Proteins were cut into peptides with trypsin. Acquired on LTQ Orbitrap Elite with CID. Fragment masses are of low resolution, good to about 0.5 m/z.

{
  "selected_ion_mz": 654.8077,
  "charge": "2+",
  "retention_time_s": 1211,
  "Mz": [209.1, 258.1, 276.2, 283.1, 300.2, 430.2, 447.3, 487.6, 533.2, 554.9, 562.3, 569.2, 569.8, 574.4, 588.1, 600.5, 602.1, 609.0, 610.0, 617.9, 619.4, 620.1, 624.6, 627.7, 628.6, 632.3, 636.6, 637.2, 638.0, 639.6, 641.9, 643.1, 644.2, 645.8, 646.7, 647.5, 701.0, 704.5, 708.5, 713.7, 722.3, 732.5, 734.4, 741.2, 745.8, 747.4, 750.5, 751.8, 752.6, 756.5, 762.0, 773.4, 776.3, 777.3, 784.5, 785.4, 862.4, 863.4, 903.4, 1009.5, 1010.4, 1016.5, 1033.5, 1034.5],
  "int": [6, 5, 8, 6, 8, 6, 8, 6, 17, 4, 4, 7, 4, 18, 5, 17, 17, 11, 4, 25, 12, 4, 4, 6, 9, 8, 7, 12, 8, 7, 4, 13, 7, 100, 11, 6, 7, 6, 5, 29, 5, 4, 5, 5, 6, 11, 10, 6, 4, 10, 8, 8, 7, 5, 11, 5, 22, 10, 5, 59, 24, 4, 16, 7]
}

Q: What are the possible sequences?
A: [Carbamidomethyl]-NKFDVDAADEK
Chance of being right: 85%

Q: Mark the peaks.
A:
  276.2 y2
  283.1 b2-17
  300.2 b2
  430.2 b3-17
  447.3 b3
  533.2 y5
  562.3 b4
  645.8 precursor-18^2+
  747.4 y7
  776.3 b6
  862.4 y8
  863.4 y8 13C
  1009.5 y9
  1010.4 y9 13C
  1016.5 b9-17
  1033.5 b9
  1034.5 b9 13C

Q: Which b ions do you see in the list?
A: b2, b3, b4, b6 and b9.

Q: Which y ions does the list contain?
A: y2, y5, y7, y8 and y9.

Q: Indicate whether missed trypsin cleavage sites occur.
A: 1, located after K2.